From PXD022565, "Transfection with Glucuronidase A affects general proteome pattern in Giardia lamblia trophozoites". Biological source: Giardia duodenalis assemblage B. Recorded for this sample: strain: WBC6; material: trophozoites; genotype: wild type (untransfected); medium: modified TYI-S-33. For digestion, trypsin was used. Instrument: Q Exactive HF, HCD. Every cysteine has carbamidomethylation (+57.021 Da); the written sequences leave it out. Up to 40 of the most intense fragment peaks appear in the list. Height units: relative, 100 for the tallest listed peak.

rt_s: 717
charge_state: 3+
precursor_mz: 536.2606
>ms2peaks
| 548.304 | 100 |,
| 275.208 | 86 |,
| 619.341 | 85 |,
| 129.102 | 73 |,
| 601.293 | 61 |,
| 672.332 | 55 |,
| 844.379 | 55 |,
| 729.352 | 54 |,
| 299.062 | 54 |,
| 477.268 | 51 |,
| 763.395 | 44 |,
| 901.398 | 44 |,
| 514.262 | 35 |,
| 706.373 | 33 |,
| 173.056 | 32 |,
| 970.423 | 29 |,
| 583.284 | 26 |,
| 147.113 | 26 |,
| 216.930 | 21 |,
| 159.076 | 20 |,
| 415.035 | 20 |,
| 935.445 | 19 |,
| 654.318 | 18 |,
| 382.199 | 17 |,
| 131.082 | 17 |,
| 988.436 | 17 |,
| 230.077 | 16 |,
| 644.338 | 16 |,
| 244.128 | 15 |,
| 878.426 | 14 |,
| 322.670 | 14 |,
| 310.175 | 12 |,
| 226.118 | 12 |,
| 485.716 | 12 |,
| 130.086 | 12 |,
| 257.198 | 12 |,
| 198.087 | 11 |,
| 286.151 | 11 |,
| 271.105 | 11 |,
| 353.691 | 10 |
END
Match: ERLDSAGDGSAASDKK
Reliability: very high
PTMs: none; Chemical formula: C63H107N21O28; Monoisotopic mass: 1605.7594 Da; Precursor mass error: +0.3 ppm; Share of listed intensity explained: 89%; Bonds covered: 12 of 15; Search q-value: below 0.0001
Interpreted peaks: 548.304 [y5] | 275.208 [y2] | 619.341 [y6] | 129.102 [y1-H2O] | 601.293 [b5] | 672.332 [b6] | 844.379 [b8] | 729.352 [b7] | 477.268 [y4] | 763.395 [y8] | 901.398 [b9] | 514.262 [b4] | 706.373 [y7] | 173.056 [int. GD] | 970.423 [b10-H2O] | 583.284 [b5-H2O] | 147.113 [y1] | 159.076 [int. SA] | 935.445 [y10] | 654.318 [b6-H2O] | 382.199 [y8^2] | 131.082 [int. SA-CO] | 988.436 [b10] | 230.077 [int. GDG] | 644.338 [a6] | 244.128 [int. DK] | 878.426 [y9] | 310.175 [y6^2] | 485.716 [b10-H2O^2] | 130.086 [y1-NH3] | 257.198 [y2-H2O] | 286.151 [b2] | 353.691 [y7^2]